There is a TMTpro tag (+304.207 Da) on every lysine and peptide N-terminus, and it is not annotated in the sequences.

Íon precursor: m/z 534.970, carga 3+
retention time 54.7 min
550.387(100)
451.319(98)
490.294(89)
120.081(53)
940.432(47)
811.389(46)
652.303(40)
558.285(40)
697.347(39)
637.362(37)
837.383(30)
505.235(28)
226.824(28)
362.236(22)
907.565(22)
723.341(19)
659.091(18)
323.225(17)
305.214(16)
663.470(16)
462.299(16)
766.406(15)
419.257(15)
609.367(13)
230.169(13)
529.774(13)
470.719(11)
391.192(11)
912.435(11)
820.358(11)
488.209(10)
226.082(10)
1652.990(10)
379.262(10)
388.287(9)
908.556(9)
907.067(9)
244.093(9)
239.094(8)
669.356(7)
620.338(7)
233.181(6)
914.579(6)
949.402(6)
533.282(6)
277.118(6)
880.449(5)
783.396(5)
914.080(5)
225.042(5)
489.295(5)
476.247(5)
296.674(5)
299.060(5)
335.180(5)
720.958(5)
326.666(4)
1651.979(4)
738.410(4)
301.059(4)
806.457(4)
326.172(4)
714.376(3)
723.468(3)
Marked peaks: 451.319 = y1; 550.387 = y2; 663.470 = y3; 419.257 = b1; 697.347 = b3; 811.389 = b4; 940.432 = b5; 669.356 = a3; 783.396 = a4; 912.435 = a5; 305.214 = cleaved tag
Peptide: NDYNEIVK, very high, 99%
Modifications: only the fixed ones; Calculated monoisotopic mass: 1601.8910 Da; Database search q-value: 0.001; Precursor neutral mass: 1601.888 Da; Residues the ladder does not order: D2-Y3

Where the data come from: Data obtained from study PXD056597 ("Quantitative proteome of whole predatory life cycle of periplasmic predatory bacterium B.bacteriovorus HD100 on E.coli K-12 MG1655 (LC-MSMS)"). The sample derives from Bdellovibrio bacteriovorus HD100. The sample: strain: HD100 and K-12 MG1655; material: cell pellet; genotype: wild type; medium: Ca/HEPES buffer. Peptides were produced with trypsin as the protease. Acquisition instrument: Orbitrap Fusion Lumos.